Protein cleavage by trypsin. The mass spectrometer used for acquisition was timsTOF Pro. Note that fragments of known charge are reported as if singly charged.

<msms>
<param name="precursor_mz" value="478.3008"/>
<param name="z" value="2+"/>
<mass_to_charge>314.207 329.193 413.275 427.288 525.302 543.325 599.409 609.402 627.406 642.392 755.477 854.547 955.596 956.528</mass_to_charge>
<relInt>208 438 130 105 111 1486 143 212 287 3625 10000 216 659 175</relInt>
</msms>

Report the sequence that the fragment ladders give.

The precursor at m/z 478.3008, charge 2+, has a neutral mass of 954.587 Da.

y ions, from the C-terminus, starting at water plus a proton (19.018):
y(n) 329.193: +310.175 = a gap, left open
y(n) 543.325: +214.132 = a gap that fits L/I + T (order open)
y(n) 642.392: +99.067 = V
y(n) 755.477: +113.085 = L/I
y(n) 854.547: +99.070 = V
Final y -> MH+: 101.05 = T

b ladder, starting at 1.007 for a proton, read from the N-terminus:
b(n) 314.207: +313.200 = a gap, left open
b(n) 413.275: +99.068 = V
b(n) 627.406: +214.131 = a gap that fits L/I + T (order open)
Subtract the last b ion from the whole peptide (MH+, less water): 310.18 = a gap, left open

Putting the steps together: TVLV[214.131][310.175]. This is not a full sequence. Mass does not tell L from I, so L stands for either.

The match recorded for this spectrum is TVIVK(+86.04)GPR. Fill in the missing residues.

- K(+86.04): calculated 214.132, observed 214.131
- GPR: calculated 310.175, observed 310.175
Its calculated mass is 954.586 Da, and the precursor gives 954.587.

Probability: 0.90
Annotation:
314.207: b3
329.193: y3
413.275: b4
427.288: int IVK(+86.04)
543.325: y4
599.409: a5
609.402: b5-H2O
627.406: b5
642.392: y5
755.477: y6
854.547: y7
955.596: parent